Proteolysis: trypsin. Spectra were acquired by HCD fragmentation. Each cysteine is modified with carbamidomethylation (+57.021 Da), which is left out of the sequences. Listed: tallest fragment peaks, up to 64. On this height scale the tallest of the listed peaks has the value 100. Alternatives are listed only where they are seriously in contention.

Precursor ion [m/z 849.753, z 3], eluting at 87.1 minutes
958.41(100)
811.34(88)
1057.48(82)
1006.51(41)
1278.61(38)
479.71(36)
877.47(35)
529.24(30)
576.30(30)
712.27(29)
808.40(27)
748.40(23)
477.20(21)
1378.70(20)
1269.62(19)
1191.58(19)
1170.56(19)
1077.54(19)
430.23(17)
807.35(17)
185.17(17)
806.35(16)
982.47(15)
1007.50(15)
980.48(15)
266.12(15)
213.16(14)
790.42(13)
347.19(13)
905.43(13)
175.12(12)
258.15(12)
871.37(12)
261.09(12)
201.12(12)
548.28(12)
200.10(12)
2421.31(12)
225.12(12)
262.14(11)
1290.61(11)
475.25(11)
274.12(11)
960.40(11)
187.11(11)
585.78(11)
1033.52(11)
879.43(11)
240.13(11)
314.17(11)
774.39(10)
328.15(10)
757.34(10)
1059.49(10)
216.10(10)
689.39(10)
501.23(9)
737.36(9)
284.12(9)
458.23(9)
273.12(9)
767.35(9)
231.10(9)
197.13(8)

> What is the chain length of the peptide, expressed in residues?
23 amino acid residues.

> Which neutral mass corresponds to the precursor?
2546.237 Da, i.e. (m/z − 1.00728) × 3.

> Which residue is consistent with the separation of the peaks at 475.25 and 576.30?
The distance between the peaks is 101.05, which fits the residue mass of threonine (T), 101.05.

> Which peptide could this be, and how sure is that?
1. HCLDADVFVLVSNAESTLTQAEK (firm)

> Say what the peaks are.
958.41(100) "b8"
811.34(88) "b7"
1057.48(82) "b9"
1006.51(41) "y9"
1278.61(38) "y12"
479.71(36) "b8++"
877.47(35) "y8"
529.24(30) "b9++"
576.30(30) "y5"
712.27(29) "b6"
808.40(27) "unknown"
748.40(23) "unknown"
477.20(21) "unknown"
1378.70(20) "unknown"
1269.62(19) "b11"
1191.58(19) "y11"
1170.56(19) "b10"
1077.54(19) "y10"
430.23(17) "y8-H2O++"
807.35(17) "unknown"
185.17(17) "internal VL-CO"
806.35(16) "unknown"
982.47(15) "unknown"
1007.50(15) "unknown"
980.48(15) "unknown"
266.12(15) "unknown"
213.16(14) "internal VL"
790.42(13) "y7"
347.19(13) "y3"
905.43(13) "unknown"
175.12(12) "unknown"
258.15(12) "y2-H2O"
871.37(12) "unknown"
261.09(12) "unknown"
201.12(12) "unknown"
548.28(12) "unknown"
200.10(12) "internal QA"
2421.31(12) "unknown"
225.12(12) "unknown"
262.14(11) "unknown"
1290.61(11) "unknown"
475.25(11) "y4"
274.12(11) "internal CL"
960.40(11) "unknown"
187.11(11) "internal VS"
585.78(11) "b10++"
1033.52(11) "unknown"
879.43(11) "b16++"
240.13(11) "unknown"
314.17(11) "unknown"
774.39(10) "unknown"
328.15(10) "unknown"
757.34(10) "unknown"
1059.49(10) "unknown"
216.10(10) "unknown"
689.39(10) "y6"
501.23(9) "unknown"
737.36(9) "y14-NH3++"
284.12(9) "unknown"
458.23(9) "y4-NH3"
273.12(9) "internal SNA"
767.35(9) "unknown"
231.10(9) "unknown"
197.13(8) "unknown"

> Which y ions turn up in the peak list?
y3, y4, y5, y6, y7, y8, y9, y10, y11 and y12.

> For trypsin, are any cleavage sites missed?
Count: 0.

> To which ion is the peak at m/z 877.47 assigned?
At m/z 877.47: y8, corresponding to the last 8 residues (STLTQAEK), charge 1+.

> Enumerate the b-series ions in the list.
b6, b7, b8, b9, b10, b11 and b16.